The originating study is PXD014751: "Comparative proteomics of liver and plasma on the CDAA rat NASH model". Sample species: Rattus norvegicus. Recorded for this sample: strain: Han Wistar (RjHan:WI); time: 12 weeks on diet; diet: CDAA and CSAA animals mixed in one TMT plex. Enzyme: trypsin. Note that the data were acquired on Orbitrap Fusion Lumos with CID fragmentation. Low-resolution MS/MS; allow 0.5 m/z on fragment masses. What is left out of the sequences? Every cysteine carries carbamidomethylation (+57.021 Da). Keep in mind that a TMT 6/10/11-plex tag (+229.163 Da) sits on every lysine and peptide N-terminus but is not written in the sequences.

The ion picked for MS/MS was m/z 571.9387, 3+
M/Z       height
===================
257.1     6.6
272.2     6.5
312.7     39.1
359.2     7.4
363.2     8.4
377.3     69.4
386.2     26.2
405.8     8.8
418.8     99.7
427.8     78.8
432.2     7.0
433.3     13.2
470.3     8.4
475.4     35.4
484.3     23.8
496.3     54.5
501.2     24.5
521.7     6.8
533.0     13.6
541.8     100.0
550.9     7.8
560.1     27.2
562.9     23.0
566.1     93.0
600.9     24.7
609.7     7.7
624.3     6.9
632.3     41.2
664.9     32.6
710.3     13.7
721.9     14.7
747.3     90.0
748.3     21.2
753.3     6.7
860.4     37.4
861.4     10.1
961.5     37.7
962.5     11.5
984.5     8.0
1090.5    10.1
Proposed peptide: EHQETLDMDNPR
Reliability: 99%
Mods: only the fixed ones
Mass error: -2.8 ppm
Cleavages seen: 10 of 11
Peak annotations: y2 (272.2), b3²⁺ (312.7), b1 (359.2), b4²⁺ (377.3), y3 (386.2), b5²⁺ (427.8), b6-H2O²⁺ (475.4), b6²⁺ (484.3), b2 (496.3), y4 (501.2), b7-H2O²⁺ (533.0), b7²⁺ (541.8), prec-H2O³⁺ (566.1), y10-H2O²⁺ (600.9), y10²⁺ (609.7), b3 (624.3), y5 (632.3), b9²⁺ (664.9), b10²⁺ (721.9), y6 (747.3), y6 M+1 (748.3), b4 (753.3), y7 (860.4), y7 M+1 (861.4), y8 (961.5), y8 M+1 (962.5), y9 (1090.5)